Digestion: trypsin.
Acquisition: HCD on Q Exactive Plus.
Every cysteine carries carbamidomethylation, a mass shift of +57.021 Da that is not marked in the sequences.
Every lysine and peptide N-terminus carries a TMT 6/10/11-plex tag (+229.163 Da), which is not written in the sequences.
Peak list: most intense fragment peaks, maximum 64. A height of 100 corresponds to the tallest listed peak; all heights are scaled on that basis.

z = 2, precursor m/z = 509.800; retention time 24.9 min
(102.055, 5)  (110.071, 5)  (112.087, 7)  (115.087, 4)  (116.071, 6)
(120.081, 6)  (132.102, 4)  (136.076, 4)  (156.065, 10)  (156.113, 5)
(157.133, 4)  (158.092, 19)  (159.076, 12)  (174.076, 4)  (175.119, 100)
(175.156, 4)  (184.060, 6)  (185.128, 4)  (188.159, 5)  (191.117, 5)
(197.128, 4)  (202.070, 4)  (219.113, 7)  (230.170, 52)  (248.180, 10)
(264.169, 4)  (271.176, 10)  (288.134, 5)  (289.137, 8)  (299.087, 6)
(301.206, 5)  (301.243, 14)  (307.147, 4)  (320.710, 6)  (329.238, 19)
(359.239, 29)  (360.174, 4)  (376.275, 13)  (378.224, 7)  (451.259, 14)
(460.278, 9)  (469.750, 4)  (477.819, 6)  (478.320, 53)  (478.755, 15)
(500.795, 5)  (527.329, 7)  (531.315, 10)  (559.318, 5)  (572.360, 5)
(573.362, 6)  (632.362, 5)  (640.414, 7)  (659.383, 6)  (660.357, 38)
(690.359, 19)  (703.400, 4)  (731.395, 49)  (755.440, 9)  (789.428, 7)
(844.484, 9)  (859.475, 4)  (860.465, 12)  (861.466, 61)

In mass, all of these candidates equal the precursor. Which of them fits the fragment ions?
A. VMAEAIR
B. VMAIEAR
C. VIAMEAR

Candidate A: VMAEAIR.

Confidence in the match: confident
Fragment ions: 175.119 is y1 +R; 359.239 is y3 +AI; 559.318 is y5 +AE; 690.359 is y6 +M; 329.238 is b1 +V; 460.278 is b2 +M; 531.315 is b3 +A; 660.357 is b4 +E; 731.395 is b5 +A; 844.484 is b6 +I; 158.092 is y1-NH3; 271.176 is y2-NH3; 301.243 is a1; 632.362 is a4; 703.400 is a5; 500.795 is precursor-H2O²⁺; 157.133 is int(AI-CO); 185.128 is int(AI); 102.055 is Imm-E; 112.087 is Imm-R-NH3; 230.170 is whole tag